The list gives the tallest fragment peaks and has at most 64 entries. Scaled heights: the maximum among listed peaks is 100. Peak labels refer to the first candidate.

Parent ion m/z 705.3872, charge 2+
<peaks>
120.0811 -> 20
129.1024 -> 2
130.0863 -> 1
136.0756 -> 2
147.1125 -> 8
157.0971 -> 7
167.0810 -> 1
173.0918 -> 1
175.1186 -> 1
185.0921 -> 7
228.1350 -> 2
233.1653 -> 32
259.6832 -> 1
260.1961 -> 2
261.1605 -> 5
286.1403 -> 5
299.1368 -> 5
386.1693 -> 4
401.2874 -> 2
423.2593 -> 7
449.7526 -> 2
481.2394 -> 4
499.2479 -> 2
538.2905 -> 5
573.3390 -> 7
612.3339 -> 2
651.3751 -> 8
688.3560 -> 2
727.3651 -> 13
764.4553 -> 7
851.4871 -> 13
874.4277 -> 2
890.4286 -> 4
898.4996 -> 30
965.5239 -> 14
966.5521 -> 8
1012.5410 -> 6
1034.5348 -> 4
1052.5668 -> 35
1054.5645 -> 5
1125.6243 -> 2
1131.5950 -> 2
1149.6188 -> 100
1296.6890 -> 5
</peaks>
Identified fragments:
y1: 147.1125
y2: 260.1961
y3: 423.2593
y4: 538.2905
y5: 651.3751
y6: 764.4553
y7: 851.4871
y8: 965.5239
y9: 1052.5668
y10: 1149.6188
y11: 1296.6890
b2: 261.1605
y1-18: 129.1024
y1-17: 130.0863
y9-18: 1034.5348
y10-18: 1131.5950
a2: 233.1653
internal PS-28: 157.0971
internal PS-18: 167.0810
internal PS: 185.0921
internal PSN: 299.1368
internal PSNS: 386.1693
internal PSNSL: 499.2479
internal PSNSLL: 612.3339
imm. F: 120.0811
imm. Y: 136.0756
Assignment: IFPSNSLLDYIK, 99%
Mods: none | Theoretical neutral mass: 1408.7602 Da | Precursor error: -0.3 ppm | Cleavages seen: 11 of 11 | Precursor neutral mass: 1408.760 Da

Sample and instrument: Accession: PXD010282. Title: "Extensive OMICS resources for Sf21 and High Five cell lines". Organisms in this study: Spodoptera frugiperda and Trichoplusia ni. Recorded for this sample: strain: High Five; material: cells; extract: tryptic peptides, high pH reversed-phase prefractionated; method: MaxQuant Andromeda peak list, HCD FTMS. Protease: trypsin. Fragment peaks have been charge-reduced to 1+ wherever their charge could be determined.